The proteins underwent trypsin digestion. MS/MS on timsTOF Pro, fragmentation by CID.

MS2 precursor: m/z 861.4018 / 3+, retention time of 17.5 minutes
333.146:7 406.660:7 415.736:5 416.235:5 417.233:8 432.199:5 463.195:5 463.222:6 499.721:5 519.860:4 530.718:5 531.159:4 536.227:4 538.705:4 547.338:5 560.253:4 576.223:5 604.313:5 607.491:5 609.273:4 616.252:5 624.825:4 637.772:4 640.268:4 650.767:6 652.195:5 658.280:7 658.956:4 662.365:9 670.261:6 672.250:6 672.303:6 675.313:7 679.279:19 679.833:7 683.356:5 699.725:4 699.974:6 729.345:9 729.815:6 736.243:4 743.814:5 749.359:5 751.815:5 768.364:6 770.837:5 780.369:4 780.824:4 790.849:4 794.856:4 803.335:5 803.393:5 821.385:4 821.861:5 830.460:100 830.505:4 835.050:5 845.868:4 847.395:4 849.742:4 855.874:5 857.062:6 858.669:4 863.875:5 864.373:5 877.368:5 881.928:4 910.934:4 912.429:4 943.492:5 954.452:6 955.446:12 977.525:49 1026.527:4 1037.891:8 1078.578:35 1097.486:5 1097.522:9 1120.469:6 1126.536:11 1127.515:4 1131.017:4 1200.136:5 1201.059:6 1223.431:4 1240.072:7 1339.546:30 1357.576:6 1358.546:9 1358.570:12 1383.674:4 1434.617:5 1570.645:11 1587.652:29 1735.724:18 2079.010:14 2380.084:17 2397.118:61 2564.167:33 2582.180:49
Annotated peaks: y8 (830.460), y23 (2397.118), y9 (977.525), y10 (1078.578), b14-H2O (1339.546), b16-H2O (1587.652), b17-NH3 (1735.724), y23-NH3 (2380.084), y6 (662.365), b7-NH3 (658.280), b7 (675.313), y18²⁺ (954.452), b14 (1357.576), y11-H2O²⁺ (604.313), y13-H2O²⁺ (683.356), y15²⁺ (803.393), y5 (547.338), y8²⁺ (415.736), y8²⁺ isotope (416.235), y17²⁺ (910.934)
Rank 1: NAFGDGLSQSAEGTFTFPADVTTVK + a sodium ion in place of a proton (+21.982 Da) (site open)
Posterior probability: 0.40
Measured neutral mass: 2581.184 Da